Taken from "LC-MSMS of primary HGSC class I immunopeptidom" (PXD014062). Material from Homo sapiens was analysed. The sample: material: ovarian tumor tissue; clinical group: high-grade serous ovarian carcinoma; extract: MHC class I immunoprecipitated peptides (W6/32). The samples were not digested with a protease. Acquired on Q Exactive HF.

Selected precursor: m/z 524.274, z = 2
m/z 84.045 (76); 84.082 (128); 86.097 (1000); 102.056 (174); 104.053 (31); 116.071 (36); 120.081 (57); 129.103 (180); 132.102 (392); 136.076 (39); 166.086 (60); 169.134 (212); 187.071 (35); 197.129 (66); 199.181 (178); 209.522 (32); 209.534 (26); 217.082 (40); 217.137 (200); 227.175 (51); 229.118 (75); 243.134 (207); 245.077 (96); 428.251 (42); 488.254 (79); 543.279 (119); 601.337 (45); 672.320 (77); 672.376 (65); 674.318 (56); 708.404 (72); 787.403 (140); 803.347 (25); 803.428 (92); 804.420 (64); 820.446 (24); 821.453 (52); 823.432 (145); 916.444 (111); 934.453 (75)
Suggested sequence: LMKDLADEL (prob. 0.99)
PTMs: none; Formula: C45H78N10O16S; Calculated mass: 1046.5318 Da; Matched intensity: 64%; Backbone bonds with an ion: 6 of 8; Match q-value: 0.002; From protein: L-lactate dehydrogenase A chain (LDHA, P00338); Observed mass: 1046.533 Da; Stretches of unproven order: M2-D4
Identified fragments: 84.045 [immonium E-18]; 84.082 [immonium K-17]; 86.097 [immonium L/I]; 102.056 [immonium E]; 104.053 [immonium M]; 132.102 [y1]; 187.071 [internal-AD]; 217.082 [internal-DE-28]; 217.137 [a2]; 229.118 [internal-DL]; 243.134 [y2-18]; 245.077 [internal-DE]; 428.251 [internal-KDLA]; 488.254 [b4]; 601.337 [b5]; 672.376 [b6]; 787.403 [b7]; 916.444 [b8]; 934.453 [y8]